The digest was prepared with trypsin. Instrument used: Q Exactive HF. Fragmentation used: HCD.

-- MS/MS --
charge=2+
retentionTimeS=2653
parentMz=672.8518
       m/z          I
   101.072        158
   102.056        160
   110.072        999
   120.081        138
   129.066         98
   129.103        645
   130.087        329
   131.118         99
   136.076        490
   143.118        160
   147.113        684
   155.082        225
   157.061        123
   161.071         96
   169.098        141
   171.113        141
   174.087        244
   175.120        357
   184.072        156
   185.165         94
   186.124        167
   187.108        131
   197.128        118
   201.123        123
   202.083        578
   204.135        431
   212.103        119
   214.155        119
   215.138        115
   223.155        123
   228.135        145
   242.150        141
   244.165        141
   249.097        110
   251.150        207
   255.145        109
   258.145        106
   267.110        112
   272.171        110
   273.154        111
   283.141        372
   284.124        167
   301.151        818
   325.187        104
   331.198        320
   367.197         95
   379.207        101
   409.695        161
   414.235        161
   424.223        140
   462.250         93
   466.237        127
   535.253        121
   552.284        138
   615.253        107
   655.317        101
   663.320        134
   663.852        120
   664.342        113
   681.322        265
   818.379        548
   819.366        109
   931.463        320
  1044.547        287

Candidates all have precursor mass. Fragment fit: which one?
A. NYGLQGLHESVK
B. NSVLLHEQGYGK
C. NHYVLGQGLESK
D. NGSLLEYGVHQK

It is B, NSVLLHEQGYGK.

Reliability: 0.99
Explained peaks: Imm-Q = 101.072 | Imm-E = 102.056 | Imm-H = 110.072 | y1-H2O+ = 129.103 | y1-NH3+ = 130.087 | Imm-Y = 136.076 | y1+ = 147.113 | a2+ = 174.087 | b2-H2O+ = 184.072 | y2-H2O+ = 186.124 | y2-NH3+ = 187.108 | b2+ = 202.083 | y2+ = 204.135 | internal-LH-CO = 223.155 | internal-HE-H2O = 249.097 | internal-LH = 251.150 | internal-HE = 267.110 | a3+ = 273.154 | b3-H2O+ = 283.141 | b3-NH3+ = 284.124 | b3+ = 301.151 | y3+ = 367.197 | y7++ = 409.695 | b4+ = 414.235 | y4+ = 424.223 | y8++ = 466.237 | y5-NH3+ = 535.253 | y5+ = 552.284 | p-H2O++ = 663.852 | p-NH3++ = 664.342 | y6+ = 681.322 | y7+ = 818.379 | y8+ = 931.463 | y9+ = 1044.547